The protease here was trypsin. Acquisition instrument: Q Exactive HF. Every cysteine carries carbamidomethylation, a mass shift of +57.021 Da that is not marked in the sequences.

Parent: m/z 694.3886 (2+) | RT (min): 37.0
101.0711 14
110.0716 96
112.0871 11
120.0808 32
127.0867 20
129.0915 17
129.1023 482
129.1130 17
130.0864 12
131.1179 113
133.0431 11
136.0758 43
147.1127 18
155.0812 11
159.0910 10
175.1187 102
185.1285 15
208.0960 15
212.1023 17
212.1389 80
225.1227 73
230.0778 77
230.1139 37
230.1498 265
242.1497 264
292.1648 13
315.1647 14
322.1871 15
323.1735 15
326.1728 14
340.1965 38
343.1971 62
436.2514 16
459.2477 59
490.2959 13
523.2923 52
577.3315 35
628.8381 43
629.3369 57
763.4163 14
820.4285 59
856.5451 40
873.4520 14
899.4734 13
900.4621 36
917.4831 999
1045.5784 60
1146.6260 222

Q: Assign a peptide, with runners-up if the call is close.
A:
  IQTKPGWSTTLR (confident)

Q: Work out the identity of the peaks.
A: 175.1187 is y(1), 490.2959 is y(4), 577.3315 is y(5), 763.4163 is y(6), 820.4285 is y(7), 917.4831 is y(8), 459.2477 is y(8)^2, 1045.5784 is y(9), 523.2923 is y(9)^2, 1146.6260 is y(10), 242.1497 is b(2), 343.1971 is b(3), 899.4734 is y(8)-18, 900.4621 is y(8)-17, 628.8381 is y(11)-18^2, 629.3369 is y(11)-17^2, 225.1227 is b(2)-17, 326.1728 is b(3)-17, 127.0867 is internal-PG-28, 155.0812 is internal-PG, 212.1023 is internal-QT-18, 212.1389 is internal-TK-18, 230.1139 is internal-QT, 230.1498 is internal-TK, 101.0711 is immonium Q, 112.0871 is immonium R-17, 129.1130 is immonium R, 159.0910 is immonium W